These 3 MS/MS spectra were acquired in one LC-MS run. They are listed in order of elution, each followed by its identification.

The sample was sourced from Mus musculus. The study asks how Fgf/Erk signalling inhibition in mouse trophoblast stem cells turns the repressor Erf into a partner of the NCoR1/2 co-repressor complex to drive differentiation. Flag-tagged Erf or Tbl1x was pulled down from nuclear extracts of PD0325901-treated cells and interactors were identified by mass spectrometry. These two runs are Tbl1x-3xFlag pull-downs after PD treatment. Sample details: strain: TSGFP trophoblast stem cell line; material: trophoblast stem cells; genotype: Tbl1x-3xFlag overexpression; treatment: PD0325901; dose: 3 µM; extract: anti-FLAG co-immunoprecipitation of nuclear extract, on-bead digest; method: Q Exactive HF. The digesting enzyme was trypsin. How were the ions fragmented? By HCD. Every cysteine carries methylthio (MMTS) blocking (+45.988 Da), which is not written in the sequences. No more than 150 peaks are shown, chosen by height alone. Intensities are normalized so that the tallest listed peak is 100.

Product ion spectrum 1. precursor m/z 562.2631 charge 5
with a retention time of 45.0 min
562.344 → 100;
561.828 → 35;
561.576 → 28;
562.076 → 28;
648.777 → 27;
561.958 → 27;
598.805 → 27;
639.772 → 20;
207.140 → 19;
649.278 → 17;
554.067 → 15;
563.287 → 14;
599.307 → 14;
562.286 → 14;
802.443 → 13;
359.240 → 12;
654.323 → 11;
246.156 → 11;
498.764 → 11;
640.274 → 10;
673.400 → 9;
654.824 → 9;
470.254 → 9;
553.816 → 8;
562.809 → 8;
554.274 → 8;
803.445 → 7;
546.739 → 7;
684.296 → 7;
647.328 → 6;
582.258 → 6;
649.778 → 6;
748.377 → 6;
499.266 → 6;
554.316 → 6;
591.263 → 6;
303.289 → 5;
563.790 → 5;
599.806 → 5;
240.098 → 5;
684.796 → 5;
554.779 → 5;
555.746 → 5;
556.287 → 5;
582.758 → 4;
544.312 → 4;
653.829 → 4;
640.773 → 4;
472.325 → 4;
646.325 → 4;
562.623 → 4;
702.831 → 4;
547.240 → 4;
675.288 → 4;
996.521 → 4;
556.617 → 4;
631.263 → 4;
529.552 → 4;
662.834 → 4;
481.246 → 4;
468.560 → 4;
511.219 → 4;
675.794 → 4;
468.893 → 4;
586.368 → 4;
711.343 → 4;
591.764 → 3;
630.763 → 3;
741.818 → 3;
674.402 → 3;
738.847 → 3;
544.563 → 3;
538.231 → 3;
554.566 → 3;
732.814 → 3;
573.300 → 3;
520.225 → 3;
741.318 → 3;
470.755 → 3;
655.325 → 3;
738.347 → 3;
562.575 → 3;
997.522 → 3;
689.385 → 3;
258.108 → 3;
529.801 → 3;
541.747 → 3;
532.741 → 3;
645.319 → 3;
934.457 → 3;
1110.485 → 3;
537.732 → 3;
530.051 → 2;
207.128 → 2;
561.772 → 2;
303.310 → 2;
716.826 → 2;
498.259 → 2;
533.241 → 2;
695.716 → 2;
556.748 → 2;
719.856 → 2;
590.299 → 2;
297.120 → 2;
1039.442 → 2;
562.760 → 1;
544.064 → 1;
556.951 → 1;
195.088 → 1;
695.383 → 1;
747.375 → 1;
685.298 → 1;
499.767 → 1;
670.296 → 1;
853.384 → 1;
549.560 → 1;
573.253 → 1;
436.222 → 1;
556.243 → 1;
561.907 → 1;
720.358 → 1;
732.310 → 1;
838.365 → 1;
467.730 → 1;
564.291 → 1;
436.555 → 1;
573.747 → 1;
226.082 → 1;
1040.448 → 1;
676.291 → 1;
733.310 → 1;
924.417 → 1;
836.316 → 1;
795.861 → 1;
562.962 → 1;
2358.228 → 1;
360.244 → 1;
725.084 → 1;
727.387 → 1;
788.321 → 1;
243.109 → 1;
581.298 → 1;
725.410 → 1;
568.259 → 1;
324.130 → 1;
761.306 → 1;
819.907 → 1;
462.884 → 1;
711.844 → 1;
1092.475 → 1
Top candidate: EQGKEEHGSGAADANQAEGHESNLIAR with an M+2 precursor [confident, 99%]
Calculated monoisotopic mass: 2804.2710 Da
Interpreted peaks: 246.156 = y2 +AR, 359.240 = y3 +I, 472.325 = y4 +L, 586.368 = y5 +N, 673.400 = y6 +S, 802.443 = y7 +E, 470.254 = y8²⁺ +H, 996.521 = y9 +G, 498.764 = y9²⁺, 598.805 = y11²⁺ +AE, 662.834 = y12²⁺ +Q, 719.856 = y13²⁺ +N, 258.108 = b2 +EQ, 838.365 = b7, 1039.442 = b10 +GSG, 520.225 = b10²⁺, 1110.485 = b11 +A, 555.746 = b11²⁺, 591.263 = b12²⁺ +A, 648.777 = b13²⁺ +D, 684.296 = b14²⁺ +A, 741.318 = b15²⁺ +N, 653.829 = y12-H2O²⁺, 654.323 = y12-NH3²⁺, 711.343 = y13-NH3²⁺, 240.098 = b2-H2O, 297.120 = b3-H2O, 511.219 = b10-H2O²⁺, 1092.475 = b11-H2O, 546.739 = b11-H2O²⁺, 582.258 = b12-H2O²⁺, 639.772 = b13-H2O²⁺, 675.288 = b14-H2O²⁺, 732.310 = b15-H2O²⁺, 195.088 = int. HG, 243.109 = int. NQ, 324.130 = int. EHG, 360.244 = y3 M+1, 470.755 = y8²⁺ M+1, 499.266 = y9²⁺ M+1, 499.767 = y9²⁺ M+2, 547.240 = b11-H2O²⁺ M+1, 556.243 = b11²⁺ M+1, 556.748 = b11²⁺ M+2, 582.758 = b12-H2O²⁺ M+1, 591.764 = b12²⁺ M+1, 599.307 = y11²⁺ M+1, 599.806 = y11²⁺ M+2, 640.274 = b13-H2O²⁺ M+1, 640.773 = b13-H2O²⁺ M+2, 649.278 = b13²⁺ M+1, 649.778 = b13²⁺ M+2, 654.824 = y12-NH3²⁺ M+1, 655.325 = y12-NH3²⁺ M+2, 674.402 = y6 M+1, 675.794 = b14-H2O²⁺ M+1, 676.291 = b14-H2O²⁺ M+2, 684.796 = b14²⁺ M+1, 685.298 = b14²⁺ M+2, 711.844 = y13-NH3²⁺ M+1, 720.358 = y13²⁺ M+1, 732.814 = b15-H2O²⁺ M+1, 733.310 = b15-H2O²⁺ M+2, 741.818 = b15²⁺ M+1, 803.445 = y7 M+1, 997.522 = y9 M+1, 1040.448 = b10 M+1

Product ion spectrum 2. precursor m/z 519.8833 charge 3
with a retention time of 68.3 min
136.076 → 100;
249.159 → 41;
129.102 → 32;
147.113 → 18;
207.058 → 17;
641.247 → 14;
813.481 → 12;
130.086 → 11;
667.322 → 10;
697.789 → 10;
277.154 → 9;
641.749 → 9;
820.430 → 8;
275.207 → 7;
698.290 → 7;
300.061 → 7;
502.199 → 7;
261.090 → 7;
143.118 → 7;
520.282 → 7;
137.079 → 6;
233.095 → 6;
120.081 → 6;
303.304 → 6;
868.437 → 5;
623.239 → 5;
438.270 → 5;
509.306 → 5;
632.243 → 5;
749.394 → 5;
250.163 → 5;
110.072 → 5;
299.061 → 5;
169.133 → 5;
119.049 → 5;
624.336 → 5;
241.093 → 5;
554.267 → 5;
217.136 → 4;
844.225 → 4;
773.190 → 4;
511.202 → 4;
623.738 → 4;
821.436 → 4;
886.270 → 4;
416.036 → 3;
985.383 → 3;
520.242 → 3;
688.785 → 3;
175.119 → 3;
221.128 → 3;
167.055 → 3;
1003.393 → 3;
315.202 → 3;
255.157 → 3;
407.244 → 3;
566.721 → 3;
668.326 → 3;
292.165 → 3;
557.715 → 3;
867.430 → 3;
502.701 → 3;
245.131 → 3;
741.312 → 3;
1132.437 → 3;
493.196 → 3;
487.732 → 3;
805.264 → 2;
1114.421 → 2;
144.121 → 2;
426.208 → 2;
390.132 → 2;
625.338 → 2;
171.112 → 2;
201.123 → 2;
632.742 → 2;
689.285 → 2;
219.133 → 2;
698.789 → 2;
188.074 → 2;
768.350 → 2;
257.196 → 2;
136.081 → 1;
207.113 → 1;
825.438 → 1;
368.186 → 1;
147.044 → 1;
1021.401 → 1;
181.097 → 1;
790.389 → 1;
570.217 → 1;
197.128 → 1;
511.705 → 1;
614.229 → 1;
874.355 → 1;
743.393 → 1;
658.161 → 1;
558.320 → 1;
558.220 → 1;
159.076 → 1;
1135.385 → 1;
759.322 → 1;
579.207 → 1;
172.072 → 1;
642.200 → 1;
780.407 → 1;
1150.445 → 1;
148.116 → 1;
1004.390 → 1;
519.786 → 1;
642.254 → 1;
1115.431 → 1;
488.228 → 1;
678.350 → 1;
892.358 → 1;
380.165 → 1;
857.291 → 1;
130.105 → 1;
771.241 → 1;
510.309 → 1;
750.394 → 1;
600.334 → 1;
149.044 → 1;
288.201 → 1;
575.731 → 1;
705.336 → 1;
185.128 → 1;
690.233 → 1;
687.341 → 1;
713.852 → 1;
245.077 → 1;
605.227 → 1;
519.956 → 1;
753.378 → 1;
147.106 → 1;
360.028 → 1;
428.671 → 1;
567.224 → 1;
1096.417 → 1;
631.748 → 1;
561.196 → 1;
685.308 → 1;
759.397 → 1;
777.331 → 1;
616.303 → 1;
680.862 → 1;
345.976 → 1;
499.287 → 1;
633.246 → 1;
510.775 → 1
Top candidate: YLMEEDEDAYKK with an aluminium ion in place of three protons (+23.958 Da); the site is not settled [probable, 90%]
Interpreted peaks: 147.113 = y1 +K, 275.207 = y2 +K, 438.270 = y3 +Y, 509.306 = y4 +A, 255.157 = y4²⁺, 624.336 = y5 +D, 753.378 = y6 +E, 892.358 = y7 +D(+23.96), 1021.401 = y8 +E, 511.202 = y8²⁺, 1150.445 = y9 +E, 575.731 = y9²⁺, 641.247 = y10²⁺ +M, 697.789 = y11²⁺ +L, 277.154 = b2 +YL, 805.264 = b6, 129.102 = y1-H2O, 130.086 = y1-NH3, 257.196 = y2-H2O, 368.186 = y6-H2O²⁺, 874.355 = y7-H2O, 1003.393 = y8-H2O, 502.199 = y8-H2O²⁺, 1132.437 = y9-H2O, 566.721 = y9-H2O²⁺, 632.243 = y10-H2O²⁺, 688.785 = y11-H2O²⁺, 249.159 = a2, 217.136 = int. LM-CO, 233.095 = int. ME-CO, 245.077 = int. ED, 245.131 = int. LM, 261.090 = int. ME, 292.165 = int. YK, 390.132 = int. MEE, 136.076 = Y immonium, 130.105 = y1-H2O M+1, 137.079 = Y immonium M+1, 148.116 = y1 M+1, 250.163 = a2 M+1, 502.701 = y8-H2O²⁺ M+1, 510.309 = y4 M+1, 511.705 = y8²⁺ M+1, 567.224 = y9-H2O²⁺ M+1, 625.338 = y5 M+1, 632.742 = y10-H2O²⁺ M+1, 633.246 = y10-H2O²⁺ M+2, 641.749 = y10²⁺ M+1, 642.254 = y10²⁺ M+2, 689.285 = y11-H2O²⁺ M+1, 698.290 = y11²⁺ M+1, 698.789 = y11²⁺ M+2, 1004.390 = y8-H2O M+1

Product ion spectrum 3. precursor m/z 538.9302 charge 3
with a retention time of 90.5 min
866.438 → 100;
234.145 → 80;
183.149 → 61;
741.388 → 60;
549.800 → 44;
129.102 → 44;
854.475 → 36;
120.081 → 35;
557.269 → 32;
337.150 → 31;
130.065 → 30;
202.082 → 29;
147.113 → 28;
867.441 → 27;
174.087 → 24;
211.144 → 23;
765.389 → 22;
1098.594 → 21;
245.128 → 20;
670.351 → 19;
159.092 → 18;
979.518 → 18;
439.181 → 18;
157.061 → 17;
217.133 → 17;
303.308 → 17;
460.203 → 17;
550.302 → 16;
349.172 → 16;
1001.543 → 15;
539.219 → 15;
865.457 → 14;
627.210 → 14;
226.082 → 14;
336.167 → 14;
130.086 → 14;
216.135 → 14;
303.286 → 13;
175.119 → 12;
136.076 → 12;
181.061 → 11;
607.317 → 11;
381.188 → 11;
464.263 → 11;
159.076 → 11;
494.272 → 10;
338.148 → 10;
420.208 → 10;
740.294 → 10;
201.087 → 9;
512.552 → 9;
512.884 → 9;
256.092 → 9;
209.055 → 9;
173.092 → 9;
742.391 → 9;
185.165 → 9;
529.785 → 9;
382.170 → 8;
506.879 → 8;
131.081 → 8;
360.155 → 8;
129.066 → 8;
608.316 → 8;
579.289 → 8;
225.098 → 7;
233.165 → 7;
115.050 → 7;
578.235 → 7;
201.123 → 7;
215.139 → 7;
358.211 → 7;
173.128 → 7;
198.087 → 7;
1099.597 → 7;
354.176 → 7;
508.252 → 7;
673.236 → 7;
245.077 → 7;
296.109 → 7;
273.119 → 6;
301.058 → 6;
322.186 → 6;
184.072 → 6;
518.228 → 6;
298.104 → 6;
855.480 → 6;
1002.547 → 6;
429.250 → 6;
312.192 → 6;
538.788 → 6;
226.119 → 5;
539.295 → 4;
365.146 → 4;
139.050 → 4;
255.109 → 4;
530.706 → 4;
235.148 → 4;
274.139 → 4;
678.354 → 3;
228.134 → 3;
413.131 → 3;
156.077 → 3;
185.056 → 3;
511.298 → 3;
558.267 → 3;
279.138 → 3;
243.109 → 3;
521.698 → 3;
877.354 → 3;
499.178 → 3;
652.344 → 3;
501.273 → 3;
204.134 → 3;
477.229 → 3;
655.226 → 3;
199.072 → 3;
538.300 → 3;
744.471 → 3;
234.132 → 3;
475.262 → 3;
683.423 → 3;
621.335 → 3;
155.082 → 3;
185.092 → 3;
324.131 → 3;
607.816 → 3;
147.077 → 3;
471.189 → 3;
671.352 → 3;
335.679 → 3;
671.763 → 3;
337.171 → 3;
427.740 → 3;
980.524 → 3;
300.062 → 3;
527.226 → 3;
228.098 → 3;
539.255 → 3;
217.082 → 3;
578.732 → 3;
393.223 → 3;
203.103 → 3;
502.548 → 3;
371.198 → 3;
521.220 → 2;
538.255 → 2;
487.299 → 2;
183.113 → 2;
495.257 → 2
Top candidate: NSAEDPFIAIHADSK [confident, 99%]
Calculated monoisotopic mass: 1613.7686 Da; Cleavage: one end was not made by the enzyme
Interpreted peaks: 147.113 = y1 +K, 234.145 = y2 +S, 349.172 = y3 +D, 420.208 = y4 +A, 557.269 = y5 +H, 279.138 = y5²⁺, 670.351 = y6 +I, 335.679 = y6²⁺, 741.388 = y7 +A, 371.198 = y7²⁺, 854.475 = y8 +I, 427.740 = y8²⁺, 1001.543 = y9 +F, 501.273 = y9²⁺, 1098.594 = y10 +P, 549.800 = y10²⁺, 607.317 = y11²⁺ +D, 202.082 = b2 +NS, 273.119 = b3 +A, 129.102 = y1-H2O, 130.086 = y1-NH3, 216.135 = y2-H2O, 652.344 = y6-H2O, 184.072 = b2-H2O, 185.056 = b2-NH3, 255.109 = b3-H2O, 256.092 = b3-NH3, 499.178 = b5-H2O, 174.087 = a2, 322.186 = int. AIH, 324.131 = int. HAD, 358.211 = int. PFI, 360.155 = int. DPF, 393.223 = int. AIHA, 429.250 = int. PFIA, 120.081 = F immonium, 235.148 = y2 M+1, 550.302 = y10²⁺ M+1, 558.267 = y5 M+1, 607.816 = y11²⁺ M+1, 671.352 = y6 M+1, 742.391 = y7 M+1, 855.480 = y8 M+1, 1002.547 = y9 M+1, 1099.597 = y10 M+1